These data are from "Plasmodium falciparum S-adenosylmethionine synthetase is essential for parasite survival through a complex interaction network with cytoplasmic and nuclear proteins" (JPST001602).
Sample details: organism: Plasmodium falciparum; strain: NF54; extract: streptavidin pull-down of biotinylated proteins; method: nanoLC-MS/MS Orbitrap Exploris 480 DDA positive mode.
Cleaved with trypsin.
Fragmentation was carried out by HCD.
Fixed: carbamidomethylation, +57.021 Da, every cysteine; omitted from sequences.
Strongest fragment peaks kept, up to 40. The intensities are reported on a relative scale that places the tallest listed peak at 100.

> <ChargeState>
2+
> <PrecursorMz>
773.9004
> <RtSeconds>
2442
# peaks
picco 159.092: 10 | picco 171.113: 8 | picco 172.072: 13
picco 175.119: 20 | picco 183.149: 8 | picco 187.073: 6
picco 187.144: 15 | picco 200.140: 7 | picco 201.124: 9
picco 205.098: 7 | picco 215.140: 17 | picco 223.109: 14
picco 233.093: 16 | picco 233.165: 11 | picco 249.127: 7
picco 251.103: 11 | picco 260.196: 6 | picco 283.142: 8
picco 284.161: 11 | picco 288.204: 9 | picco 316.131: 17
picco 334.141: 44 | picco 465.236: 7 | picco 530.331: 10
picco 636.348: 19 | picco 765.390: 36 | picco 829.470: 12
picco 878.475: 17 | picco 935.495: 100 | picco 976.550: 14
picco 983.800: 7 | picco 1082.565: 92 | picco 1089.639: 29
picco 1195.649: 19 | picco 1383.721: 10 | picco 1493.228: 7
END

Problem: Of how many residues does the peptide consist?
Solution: Length: 13 residues.

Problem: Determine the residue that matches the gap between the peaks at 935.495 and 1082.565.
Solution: Measured gap 147.070 versus residue mass 147.068: a match to phenylalanine (F).

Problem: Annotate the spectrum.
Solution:
175.12 y1 +R
288.20 y2 +L
636.35 y5 +SFN
765.39 y6 +E
878.48 y7 +L
935.50 y8 +G
1082.57 y9 +F
1195.65 y10 +L
1383.72 y12 +ST
251.10 b2 +YS
465.24 b4 +TL
233.09 b2-H2O
334.14 b3-H2O
223.11 a2
171.11 internal-GL
187.14 internal-TL-CO
205.10 internal-FG
215.14 internal-TL

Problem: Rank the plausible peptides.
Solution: YSTLFGLESFNLR [0.99]